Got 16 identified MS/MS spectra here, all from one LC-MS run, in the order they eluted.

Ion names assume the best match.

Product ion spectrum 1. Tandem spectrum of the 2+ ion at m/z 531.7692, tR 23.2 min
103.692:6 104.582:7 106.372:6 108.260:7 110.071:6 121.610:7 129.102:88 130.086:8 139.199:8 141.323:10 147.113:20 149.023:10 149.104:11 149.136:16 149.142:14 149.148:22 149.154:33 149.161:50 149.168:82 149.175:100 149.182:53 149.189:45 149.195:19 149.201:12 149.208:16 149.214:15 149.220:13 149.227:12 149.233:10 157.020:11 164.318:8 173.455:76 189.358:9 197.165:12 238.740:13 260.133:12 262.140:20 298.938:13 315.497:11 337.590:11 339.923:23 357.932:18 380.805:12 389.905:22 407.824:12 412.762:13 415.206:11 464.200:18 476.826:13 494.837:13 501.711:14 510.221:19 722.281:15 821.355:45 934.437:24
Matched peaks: y1-H2O at 129.10; y7 at 821.36; y8 at 934.44; y2 at 262.14; y1 at 147.11; y4 at 464.20; y6 at 722.28; y1-NH3 at 130.09
Putative peptide: KLVEESDDK [90%]
Share of listed intensity explained: 20%
Measured neutral mass: 1061.524 Da
Residues the ladder does not order: S6-D7

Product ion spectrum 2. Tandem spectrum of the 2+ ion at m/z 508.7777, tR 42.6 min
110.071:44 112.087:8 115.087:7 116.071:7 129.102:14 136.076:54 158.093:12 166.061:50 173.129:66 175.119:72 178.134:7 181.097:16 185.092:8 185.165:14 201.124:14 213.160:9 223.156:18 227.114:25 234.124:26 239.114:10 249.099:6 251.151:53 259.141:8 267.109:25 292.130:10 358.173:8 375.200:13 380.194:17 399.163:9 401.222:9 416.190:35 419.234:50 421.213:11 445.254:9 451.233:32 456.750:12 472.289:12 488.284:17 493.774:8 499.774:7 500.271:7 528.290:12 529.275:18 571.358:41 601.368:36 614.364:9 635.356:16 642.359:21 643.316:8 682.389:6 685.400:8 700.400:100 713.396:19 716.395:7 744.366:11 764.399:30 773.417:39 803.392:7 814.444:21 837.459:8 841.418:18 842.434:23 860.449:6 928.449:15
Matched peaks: y1 at 175.12; y7 at 773.42; y5 at 601.37; b4 at 416.19; b2-NH3 at 227.11; b8 at 842.43; b6 at 642.36; a8 at 814.44; b7 at 713.40; b5 at 529.28; y4 at 488.28; y3 at 375.20; y8-NH3^2 at 456.75; y1-NH3 at 158.09; b4-NH3 at 399.16; a6 at 614.36; a7 at 685.40; y3-NH3 at 358.17; imm. R-NH3 at 112.09; prec-NH3^2 at 500.27; prec-H2O^2 at 499.77; y6 at 716.40
Putative peptide: SRGDILAER [99%]
Share of listed intensity explained: 32%
Measured neutral mass: 1015.541 Da
Residues the ladder does not order: S1-R2

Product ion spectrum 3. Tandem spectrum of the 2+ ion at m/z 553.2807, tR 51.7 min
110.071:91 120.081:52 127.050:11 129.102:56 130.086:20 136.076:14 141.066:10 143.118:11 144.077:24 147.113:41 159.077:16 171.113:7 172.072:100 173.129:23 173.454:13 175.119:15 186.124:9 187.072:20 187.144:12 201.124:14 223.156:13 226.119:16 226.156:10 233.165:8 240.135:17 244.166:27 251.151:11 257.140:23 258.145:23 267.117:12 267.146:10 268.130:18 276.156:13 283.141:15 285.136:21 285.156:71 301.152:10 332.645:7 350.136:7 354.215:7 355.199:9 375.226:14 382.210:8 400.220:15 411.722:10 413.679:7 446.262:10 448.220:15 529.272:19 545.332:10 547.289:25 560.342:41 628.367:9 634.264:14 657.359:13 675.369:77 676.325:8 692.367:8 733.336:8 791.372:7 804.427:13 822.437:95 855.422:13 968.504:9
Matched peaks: y1-H2O at 129.10; y1 at 147.11; y2-H2O at 258.15; b2 at 187.07; y1-NH3 at 130.09; a2 at 159.08; y2 at 276.16; y4 at 446.26; y5 at 545.33; y6-CH4SO at 628.37; y6 at 692.37
Putative peptide: GEAGVM(+15.99)VGIEK [90%]
Share of listed intensity explained: 17%
Measured neutral mass: 1104.547 Da
Residues the ladder does not order: G1-E2, A3-V5, G8-I9

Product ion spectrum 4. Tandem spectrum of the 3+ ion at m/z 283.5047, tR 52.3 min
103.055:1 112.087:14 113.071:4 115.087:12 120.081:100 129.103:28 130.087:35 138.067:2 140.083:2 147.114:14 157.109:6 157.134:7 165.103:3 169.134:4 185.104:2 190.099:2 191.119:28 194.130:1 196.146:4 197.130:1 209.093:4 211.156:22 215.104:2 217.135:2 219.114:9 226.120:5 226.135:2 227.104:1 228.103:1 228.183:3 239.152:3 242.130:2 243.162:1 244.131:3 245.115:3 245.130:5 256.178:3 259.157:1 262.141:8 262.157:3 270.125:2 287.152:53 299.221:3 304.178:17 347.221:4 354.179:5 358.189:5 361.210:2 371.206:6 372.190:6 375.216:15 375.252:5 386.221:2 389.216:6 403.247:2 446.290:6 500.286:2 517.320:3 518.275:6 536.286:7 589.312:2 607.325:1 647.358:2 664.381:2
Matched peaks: imm. F at 120.08; y1-NH3 at 130.09; y1-H2O at 129.10; internal AFR at 375.22; imm. R-NH3 at 112.09; y1 at 147.11; y2 at 262.14; a2 at 157.13; internal FRVD at 518.28; internal RVD at 371.21; y2-NH3 at 245.12; y2-H2O at 244.13; y4-NH3 at 500.29; y5 at 664.38; y5-NH3 at 647.36; y3 at 361.21; internal FRV at 403.25; y4^2 at 259.16
Putative peptide: LAFRVDK [99%]
Share of listed intensity explained: 48%
Measured neutral mass: 847.492 Da
Residues the ladder does not order: L1-A2

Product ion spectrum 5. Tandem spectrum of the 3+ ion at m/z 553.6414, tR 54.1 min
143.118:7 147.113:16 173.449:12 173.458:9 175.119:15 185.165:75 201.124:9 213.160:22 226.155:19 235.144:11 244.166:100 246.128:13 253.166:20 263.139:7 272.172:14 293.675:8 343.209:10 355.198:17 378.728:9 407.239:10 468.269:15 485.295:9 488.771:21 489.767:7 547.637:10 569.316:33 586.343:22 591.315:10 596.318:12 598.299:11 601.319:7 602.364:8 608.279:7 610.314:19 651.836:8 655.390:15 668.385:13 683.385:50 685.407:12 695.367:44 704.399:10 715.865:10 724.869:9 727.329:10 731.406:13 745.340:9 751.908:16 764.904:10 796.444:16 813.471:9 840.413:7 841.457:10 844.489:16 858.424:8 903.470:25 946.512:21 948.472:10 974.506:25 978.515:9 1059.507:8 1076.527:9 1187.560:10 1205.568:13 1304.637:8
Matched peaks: b7 at 683.39; y14^2 at 695.37; y5-NH3 at 569.32; b9 at 903.47; b10 at 974.51; y5 at 586.34; y9^2 at 488.77; a10 at 946.51; b2-NH3 at 253.17; y12^2 at 610.31; y8-NH3 at 796.44; a7 at 655.39; y4-NH3 at 468.27; y1 at 175.12; y2 at 272.17; y6-NH3 at 668.39; y6 at 685.41; y15-NH3^2 at 764.90; y8^2 at 407.24; y6^2 at 343.21; prec-H2O^3 at 547.64; y7^2 at 378.73; y4 at 485.30; internal VT at 201.12; y8 at 813.47; y5^2 at 293.68
Putative peptide: IRGIGGEYGAVTGRPR [99%]
Share of listed intensity explained: 45%
Measured neutral mass: 1657.902 Da
Residues the ladder does not order: I1-R2, G3-I4, G5-E7, G13-R14
Likely interfering peptide: IVEQGGVHHIFAEPK, 3+, precursor 554.30. Ions: y1 at 147.11; b2 at 213.16; y2 at 244.17; y5 at 591.32; y6 at 704.40; y7 at 841.46; y8 at 978.52

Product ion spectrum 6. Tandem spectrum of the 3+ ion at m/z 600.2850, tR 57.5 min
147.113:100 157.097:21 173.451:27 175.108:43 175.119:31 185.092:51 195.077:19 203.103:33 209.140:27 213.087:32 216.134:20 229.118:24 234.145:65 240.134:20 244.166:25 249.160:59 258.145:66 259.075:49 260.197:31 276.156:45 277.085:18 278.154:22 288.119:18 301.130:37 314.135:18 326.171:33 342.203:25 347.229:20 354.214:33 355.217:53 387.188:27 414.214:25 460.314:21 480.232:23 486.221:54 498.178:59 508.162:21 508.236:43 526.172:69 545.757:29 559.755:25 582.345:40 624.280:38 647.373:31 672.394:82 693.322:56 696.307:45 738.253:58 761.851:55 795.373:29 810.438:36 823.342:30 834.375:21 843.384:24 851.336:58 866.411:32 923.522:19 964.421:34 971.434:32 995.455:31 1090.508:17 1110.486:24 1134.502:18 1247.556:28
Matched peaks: y1 at 147.11; y2-H2O at 258.15; a2 at 249.16; y11^2 at 693.32; y12^2 at 761.85; y2 at 276.16; y12^3 at 508.24; y3^2 at 203.10; y3-H2O at 387.19; b3 at 414.21; y13^2 at 843.38; y13-H2O^2 at 834.38
Putative peptide: IYHVDRGYENFEEK [99%]
Share of listed intensity explained: 24%
Measured neutral mass: 1797.833 Da
Residues the ladder does not order: V4-F11
Likely interfering peptide: TTEAVTDAMMK, 2+, precursor 599.28. Ions: y2 at 278.15; y4 at 480.23; y6 at 696.31; y7 at 795.37; y8 at 866.41; y9 at 995.46

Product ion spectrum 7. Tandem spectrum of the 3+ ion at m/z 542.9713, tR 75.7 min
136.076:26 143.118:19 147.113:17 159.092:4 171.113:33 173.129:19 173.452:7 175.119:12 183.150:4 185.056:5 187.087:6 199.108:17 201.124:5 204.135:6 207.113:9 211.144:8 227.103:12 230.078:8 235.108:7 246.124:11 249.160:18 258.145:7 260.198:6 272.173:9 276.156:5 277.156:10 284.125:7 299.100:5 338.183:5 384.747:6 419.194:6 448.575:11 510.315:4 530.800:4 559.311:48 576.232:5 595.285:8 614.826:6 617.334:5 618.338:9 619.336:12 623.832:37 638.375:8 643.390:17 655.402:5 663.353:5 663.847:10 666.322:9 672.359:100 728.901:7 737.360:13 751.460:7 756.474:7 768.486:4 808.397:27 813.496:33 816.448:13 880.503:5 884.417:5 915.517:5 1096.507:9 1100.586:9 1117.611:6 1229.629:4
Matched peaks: y11^2 at 672.36; y9^2 at 559.31; y10^2 at 623.83; b2 at 171.11; imm. Y at 136.08; a2 at 143.12; internal PE-CO at 199.11; internal PE at 227.10; y1 at 175.12; y11^3 at 448.58; y11-NH3^2 at 663.85; y2 at 272.17; y9-NH3 at 1100.59; y5-NH3 at 638.38; internal IP at 211.14; y12^2 at 728.90; internal PEG at 284.13; y6-NH3 at 751.46; y6^2 at 384.75; y9 at 1117.61; y10-H2O^2 at 614.83; y7-NH3 at 880.50; internal PEGYE at 576.23; y5 at 655.40; y11-H2O^2 at 663.35; internal IP-CO at 183.15; y4-NH3 at 510.32; y8^2 at 530.80; y6 at 768.49; y10-NH3 at 1229.63
Putative peptide: VAIPEGYEIQVRPR [99%]
Share of listed intensity explained: 56%
Measured neutral mass: 1625.892 Da
Residues the ladder does not order: V1-A2, Y7-E8, Q10-R12

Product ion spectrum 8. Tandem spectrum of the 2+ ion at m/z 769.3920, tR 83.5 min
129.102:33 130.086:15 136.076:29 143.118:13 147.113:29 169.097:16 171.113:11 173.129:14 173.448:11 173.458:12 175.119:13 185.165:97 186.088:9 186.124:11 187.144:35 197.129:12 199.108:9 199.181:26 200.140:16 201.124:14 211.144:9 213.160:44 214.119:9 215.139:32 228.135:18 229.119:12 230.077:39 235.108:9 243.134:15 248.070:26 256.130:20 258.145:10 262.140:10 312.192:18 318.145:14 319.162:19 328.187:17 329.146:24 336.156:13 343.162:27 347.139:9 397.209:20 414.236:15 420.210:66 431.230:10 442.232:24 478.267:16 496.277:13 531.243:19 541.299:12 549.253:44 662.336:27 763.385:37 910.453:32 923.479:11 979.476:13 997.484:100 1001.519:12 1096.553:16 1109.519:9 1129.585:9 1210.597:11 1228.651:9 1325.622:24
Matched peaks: y9 at 997.48; a2 at 185.17; y4 at 420.21; b2 at 213.16; y5 at 549.25; internal DN at 230.08; y7 at 763.39; internal TI-CO at 187.14; y1-H2O at 129.10; internal TI at 215.14; y8 at 910.45; y1 at 147.11; y6 at 662.34; internal LDN at 343.16; b4 at 442.23; internal DNV at 329.15; y12 at 1325.62; y3 at 319.16; y5-H2O at 531.24; b3 at 328.19; y10 at 1096.55; a4 at 414.24; y1-NH3 at 130.09; internal IE at 243.13; internal LD-CO at 201.12; internal SFT-H2O at 318.15; internal SFT at 336.16; y9-H2O at 979.48; internal TI-H2O at 197.13; internal LD at 229.12; b5 at 541.30; internal NV-CO at 186.12; y11 at 1210.60; y2 at 262.14; internal NV at 214.12; internal SF at 235.11
Putative peptide: VLDNVSFTIETGDK [99%]
Share of listed intensity explained: 71%
Measured neutral mass: 1536.769 Da
Residues the ladder does not order: V1-L2

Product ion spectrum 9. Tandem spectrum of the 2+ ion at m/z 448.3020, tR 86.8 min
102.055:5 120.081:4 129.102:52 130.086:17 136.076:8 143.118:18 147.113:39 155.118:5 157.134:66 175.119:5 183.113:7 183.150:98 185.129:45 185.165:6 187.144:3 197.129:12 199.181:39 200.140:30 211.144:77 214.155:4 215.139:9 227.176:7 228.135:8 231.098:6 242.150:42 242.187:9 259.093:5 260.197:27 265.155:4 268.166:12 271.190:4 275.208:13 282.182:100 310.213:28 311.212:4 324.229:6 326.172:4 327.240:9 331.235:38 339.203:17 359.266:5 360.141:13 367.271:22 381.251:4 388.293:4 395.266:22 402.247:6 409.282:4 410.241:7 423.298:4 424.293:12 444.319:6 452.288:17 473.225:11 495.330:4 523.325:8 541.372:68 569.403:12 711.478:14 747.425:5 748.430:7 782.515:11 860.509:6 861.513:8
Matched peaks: internal PIA at 282.18; y5 at 541.37; a2 at 157.13; y1-H2O at 129.10; b2 at 185.13; b3 at 242.15; y1 at 147.11; y3 at 331.24; y2 at 260.20; internal IPIA at 395.27; internal AGIP at 339.20; y1-NH3 at 130.09; b5 at 452.29; y7 at 711.48; internal GIP at 268.17; a5 at 424.29; y8 at 782.52; y2-H2O at 242.19; internal IPI at 324.23; y4 at 444.32; a3 at 214.16; internal GIPI at 381.25; y5^2 at 271.19
Putative peptide: LAGIPIAIK [99%]
Share of listed intensity explained: 54%
Measured neutral mass: 894.589 Da
Residues the ladder does not order: none

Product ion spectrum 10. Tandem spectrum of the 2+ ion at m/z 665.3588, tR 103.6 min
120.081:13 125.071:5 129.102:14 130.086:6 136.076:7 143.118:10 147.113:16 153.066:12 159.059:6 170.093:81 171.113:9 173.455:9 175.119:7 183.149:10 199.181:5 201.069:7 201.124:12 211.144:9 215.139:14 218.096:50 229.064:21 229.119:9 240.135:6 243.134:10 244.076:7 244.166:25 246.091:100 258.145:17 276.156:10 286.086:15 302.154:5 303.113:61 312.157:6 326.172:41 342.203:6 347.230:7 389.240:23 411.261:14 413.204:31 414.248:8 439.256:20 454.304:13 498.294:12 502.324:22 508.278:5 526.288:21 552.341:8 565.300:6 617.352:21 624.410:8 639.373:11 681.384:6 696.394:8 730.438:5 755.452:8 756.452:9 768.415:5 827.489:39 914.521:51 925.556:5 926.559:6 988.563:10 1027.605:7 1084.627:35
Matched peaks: b2 at 246.09; b3 at 303.11; y8 at 914.52; a2 at 218.10; internal PID at 326.17; y7 at 827.49; y10 at 1084.63; internal SPID at 413.20; y3 at 389.24; y4 at 502.32; b2-NH3 at 229.06; y5 at 617.35; internal PIDI at 439.26; y2-H2O at 258.15; y1 at 147.11; b3-NH3 at 286.09; internal LE-CO at 215.14; internal ISPI at 411.26; y1-H2O at 129.10; internal IS at 201.12; internal LE at 243.13; internal PI-CO at 183.15; y2 at 276.16; internal GI-CO at 143.12; internal GI at 171.11; internal PI at 211.14; internal ID at 229.12; internal PIDIL at 552.34; y7^2 at 414.25; y9 at 1027.61; y1-NH3 at 130.09; internal IDI at 342.20; internal PIDILE at 681.38; y6 at 730.44; internal MGI at 302.15
Putative peptide: NMGISPIDILEK [99%]
Share of listed intensity explained: 69%
Measured neutral mass: 1328.703 Da
Residues the ladder does not order: N1-M2

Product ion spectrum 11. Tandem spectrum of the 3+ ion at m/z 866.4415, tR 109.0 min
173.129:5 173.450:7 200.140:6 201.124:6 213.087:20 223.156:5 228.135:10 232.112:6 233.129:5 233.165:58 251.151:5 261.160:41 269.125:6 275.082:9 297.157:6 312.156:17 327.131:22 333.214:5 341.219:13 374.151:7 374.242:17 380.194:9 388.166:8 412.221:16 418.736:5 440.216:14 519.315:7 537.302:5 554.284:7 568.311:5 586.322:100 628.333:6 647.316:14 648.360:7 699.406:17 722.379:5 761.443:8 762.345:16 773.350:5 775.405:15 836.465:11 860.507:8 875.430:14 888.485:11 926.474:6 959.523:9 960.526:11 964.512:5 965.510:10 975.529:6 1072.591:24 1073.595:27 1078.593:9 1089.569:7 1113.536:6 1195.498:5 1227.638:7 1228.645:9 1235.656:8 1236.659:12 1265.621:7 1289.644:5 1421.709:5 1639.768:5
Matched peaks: y5 at 586.32; a2 at 233.17; b2 at 261.16; internal PDN at 327.13; y6 at 699.41; b3 at 374.24; internal IPDN at 440.22; internal LLN at 341.22; y7 at 836.47; y8 at 965.51; y9 at 1078.59; internal LEH at 380.19; internal LNC(+57.02) at 388.17; internal NC(+57.02)V at 374.15; y5-H2O at 568.31; y7^2 at 418.74
Putative peptide: FLLNC(+57.02)VWDKDEVLEHIPDNIK [90%]
Share of listed intensity explained: 45%
Measured neutral mass: 2596.303 Da
Residues the ladder does not order: F1-L2, N4-V12, P17-K21
Likely interfering peptide: KIEGAEFLAQGTIYPDVIESVSVK, 3+, precursor 865.13. Ions: y3 at 333.21; y5 at 519.32; b6 at 628.33; y6 at 648.36; y7 at 761.44; b7 at 775.41; y8 at 860.51; b8 at 888.49; b9 at 959.52; y10 at 1072.59; y11 at 1235.66

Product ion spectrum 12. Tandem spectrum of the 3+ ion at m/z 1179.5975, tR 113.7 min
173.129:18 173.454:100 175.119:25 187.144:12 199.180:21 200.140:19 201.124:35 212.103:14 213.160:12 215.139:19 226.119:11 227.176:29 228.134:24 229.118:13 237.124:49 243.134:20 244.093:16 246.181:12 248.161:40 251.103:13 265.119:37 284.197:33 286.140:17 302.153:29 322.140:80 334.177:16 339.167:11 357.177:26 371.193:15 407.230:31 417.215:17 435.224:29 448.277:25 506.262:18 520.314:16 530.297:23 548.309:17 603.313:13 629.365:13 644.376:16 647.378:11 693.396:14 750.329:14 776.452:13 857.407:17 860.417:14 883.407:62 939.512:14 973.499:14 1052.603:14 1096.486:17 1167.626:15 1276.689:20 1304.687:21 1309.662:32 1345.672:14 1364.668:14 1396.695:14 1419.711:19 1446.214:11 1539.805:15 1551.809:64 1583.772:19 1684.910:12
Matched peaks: b3 at 322.14; a2 at 237.12; y2 at 248.16; b2 at 265.12; internal GLL at 284.20; a4 at 407.23; b4 at 435.22; y4 at 448.28; b5-H2O at 530.30; y11 at 1304.69; y12 at 1419.71; internal VYDK at 506.26; b4-H2O at 417.22; b5 at 548.31; a5 at 520.31; internal YGL at 334.18; y10 at 1167.63; b12 at 1396.70; y9 at 1052.60; y8 at 939.51; y7 at 776.45; b6-H2O at 629.37; b6 at 647.38
Putative peptide: TYGLLVYDKIDDISYGSTIDHDLYTNLSLTK [90%]
Share of listed intensity explained: 39%
Measured neutral mass: 3535.771 Da
Residues the ladder does not order: T1-Y2, Y7-D12, I13-I19, T25-L27, S28-L29, T30-K31

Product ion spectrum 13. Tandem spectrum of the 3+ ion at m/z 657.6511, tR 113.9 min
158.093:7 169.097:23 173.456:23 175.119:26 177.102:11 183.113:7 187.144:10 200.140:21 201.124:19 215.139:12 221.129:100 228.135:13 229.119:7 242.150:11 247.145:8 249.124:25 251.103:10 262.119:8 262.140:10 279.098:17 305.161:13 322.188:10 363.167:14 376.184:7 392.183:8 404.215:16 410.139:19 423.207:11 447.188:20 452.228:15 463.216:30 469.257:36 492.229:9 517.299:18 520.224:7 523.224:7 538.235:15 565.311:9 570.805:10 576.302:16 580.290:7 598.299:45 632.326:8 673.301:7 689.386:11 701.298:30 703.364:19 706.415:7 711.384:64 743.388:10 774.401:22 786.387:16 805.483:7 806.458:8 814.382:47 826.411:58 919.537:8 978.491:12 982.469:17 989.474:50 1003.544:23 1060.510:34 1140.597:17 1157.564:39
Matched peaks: y5 at 711.38; y6 at 826.41; y7 at 989.47; b6 at 814.38; y4 at 598.30; y9 at 1157.56; y3 at 469.26; y8 at 1060.51; b5 at 701.30; y1 at 175.12; internal PA at 169.10; internal PAYD at 447.19; internal DL-CO at 201.12; internal YMD at 410.14; internal DY at 279.10; b8 at 982.47; a6 at 786.39; b4 at 538.24; y3-NH3 at 452.23; y2-NH3 at 305.16; b3 at 423.21; internal DY-CO at 251.10; y2 at 322.19; internal DYL at 392.18; y1-NH3 at 158.09; a5 at 673.30; y4-H2O at 580.29; b4-H2O at 520.22; internal DL at 229.12; internal MDYL at 523.22
Putative peptide: KYMDYLPAYDLEFFR [99%]
Share of listed intensity explained: 56%
Measured neutral mass: 1969.931 Da
Residues the ladder does not order: K1-M3
Likely interfering peptide: TFNLAGLIHSNIIISNDK, 3+, precursor 657.36. Ions: b2 at 249.12; y2 at 262.14; b3 at 363.17; y3 at 376.18; y4 at 463.22; y5 at 576.30; y6 at 689.39; y9 at 1003.54; y10 at 1140.60

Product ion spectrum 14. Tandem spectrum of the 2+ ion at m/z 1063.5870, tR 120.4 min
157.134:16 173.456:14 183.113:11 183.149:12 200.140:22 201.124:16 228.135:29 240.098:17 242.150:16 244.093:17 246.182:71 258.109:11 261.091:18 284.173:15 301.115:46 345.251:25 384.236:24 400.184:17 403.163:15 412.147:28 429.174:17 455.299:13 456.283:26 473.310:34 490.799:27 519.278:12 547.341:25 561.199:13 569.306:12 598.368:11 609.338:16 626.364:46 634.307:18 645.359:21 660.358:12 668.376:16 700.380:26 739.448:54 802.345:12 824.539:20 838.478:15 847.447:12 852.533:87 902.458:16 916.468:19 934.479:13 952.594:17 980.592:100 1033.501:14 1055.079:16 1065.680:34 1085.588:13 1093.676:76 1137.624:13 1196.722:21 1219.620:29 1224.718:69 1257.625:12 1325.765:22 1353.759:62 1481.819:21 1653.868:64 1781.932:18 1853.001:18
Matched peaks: b8 at 980.59; b7 at 852.53; b9 at 1093.68; y2 at 246.18; b10 at 1224.72; b14 at 1653.87; b11 at 1353.76; b6 at 739.45; internal QGD at 301.12; b5 at 626.36; a9 at 1065.68; y4 at 473.31; b2 at 228.14; y4-NH3 at 456.28; b9^2 at 547.34; y3 at 345.25; b3 at 384.24; a11 at 1325.77; a2 at 200.14; b12 at 1481.82; a10 at 1196.72; y6 at 645.36; a7 at 824.54; internal ME at 261.09; b15 at 1781.93; a8 at 952.59; internal GDQV at 400.18; internal DQ at 244.09; internal EQ-H2O at 240.10; internal QGDQ at 429.17; prec-NH3^2 at 1055.08; b5-NH3 at 609.34; b11-H2O^2 at 668.38; internal IQ at 242.15; y8 at 902.46; y9 at 1033.50; y4-H2O at 455.30; y11-NH3 at 1257.63; internal EQ at 258.11; a5 at 598.37
Putative peptide: NLRLELIQLMEQGDQVVK [99%]
Share of listed intensity explained: 76%
Measured neutral mass: 2125.159 Da
Residues the ladder does not order: N1-L2, L4-E5, G13-D14, V17-K18

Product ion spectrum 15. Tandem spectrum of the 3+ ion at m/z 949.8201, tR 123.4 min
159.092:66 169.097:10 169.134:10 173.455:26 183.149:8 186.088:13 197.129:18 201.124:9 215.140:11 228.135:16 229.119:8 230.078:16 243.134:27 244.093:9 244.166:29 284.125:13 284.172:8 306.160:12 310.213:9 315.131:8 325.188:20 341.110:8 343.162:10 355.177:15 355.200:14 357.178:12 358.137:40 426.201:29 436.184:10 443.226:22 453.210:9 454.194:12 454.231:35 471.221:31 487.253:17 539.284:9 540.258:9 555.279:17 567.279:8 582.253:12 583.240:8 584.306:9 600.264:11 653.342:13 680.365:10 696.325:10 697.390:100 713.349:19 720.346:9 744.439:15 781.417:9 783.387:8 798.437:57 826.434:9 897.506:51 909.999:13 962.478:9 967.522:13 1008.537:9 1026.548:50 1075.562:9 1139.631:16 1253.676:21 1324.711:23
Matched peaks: y6 at 697.39; imm. W at 159.09; y7 at 798.44; y8 at 897.51; y9 at 1026.55; b4 at 358.14; internal PLNE at 454.23; b5 at 471.22; y2 at 244.17; internal IE at 243.13; y12 at 1324.71; a5 at 443.23; y11 at 1253.68; internal PLN at 325.19; b7 at 713.35; y4 at 487.25; internal NL at 228.14; y10 at 1139.63; internal ND at 230.08; internal PAW at 355.18; y3-H2O at 355.20; internal AN at 186.09; internal PAWANL at 653.34; internal DPA at 284.13; b5-NH3 at 454.19; internal NLE at 357.18; internal IE-CO at 215.14; b7-NH3 at 696.33; internal NDI at 343.16; y6-NH3 at 680.37; internal PA at 169.10; b6 at 584.31; y9-H2O at 1008.54; internal VT at 201.12; internal NE at 244.09; b5-H2O at 453.21; b8 at 826.43; internal PAWAN at 540.26; y7-NH3 at 781.42; b6-NH3 at 567.28; internal DI at 229.12; b4-NH3 at 341.11
Putative peptide: GANDIIEIEVDPAWANLEVTPLNEPK [99%]
Share of listed intensity explained: 77%
Measured neutral mass: 2846.438 Da
Residues the ladder does not order: G1-D4, E9-W14, P21-L22, N23-E24, P25-K26

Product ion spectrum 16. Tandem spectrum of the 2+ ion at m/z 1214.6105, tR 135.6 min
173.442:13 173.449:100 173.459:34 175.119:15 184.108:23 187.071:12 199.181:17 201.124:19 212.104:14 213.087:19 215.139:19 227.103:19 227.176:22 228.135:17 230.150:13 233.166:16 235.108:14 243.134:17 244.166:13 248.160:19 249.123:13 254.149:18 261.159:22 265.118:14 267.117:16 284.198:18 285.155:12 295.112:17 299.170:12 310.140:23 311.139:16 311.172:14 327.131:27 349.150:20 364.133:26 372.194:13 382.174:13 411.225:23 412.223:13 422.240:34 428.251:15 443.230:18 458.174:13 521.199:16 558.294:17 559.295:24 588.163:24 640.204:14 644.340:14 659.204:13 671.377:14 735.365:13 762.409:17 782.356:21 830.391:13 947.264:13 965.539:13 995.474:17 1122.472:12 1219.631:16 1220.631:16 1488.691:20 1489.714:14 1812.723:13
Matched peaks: a2 at 184.11; y3 at 411.23; b7 at 782.36; y2 at 248.16; y4 at 558.29; y10 isotope at 1220.63; y10 at 1219.63; b5-NH3 at 521.20; y5 at 671.38; b2 at 212.10; y2-H2O at 230.15
Putative peptide: NPPDNMINSLISFVNTLFYTK [90%]
Share of listed intensity explained: 16%
Measured neutral mass: 2427.206 Da
Residues the ladder does not order: N1-P2, P3-I7, N8-I11, S12-T16, T20-K21

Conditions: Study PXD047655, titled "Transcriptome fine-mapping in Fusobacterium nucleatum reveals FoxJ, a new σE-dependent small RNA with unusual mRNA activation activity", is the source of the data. The sample analysed here came from Fusobacterium nucleatum subsp. nucleatum ATCC 23726. Conditions of this sample: strain: ATCC 23726; material: cells; genome: NZ_CP028109.1. Proteins were proteolysed with trypsin. Instrument = Orbitrap Fusion; fragmentation = HCD.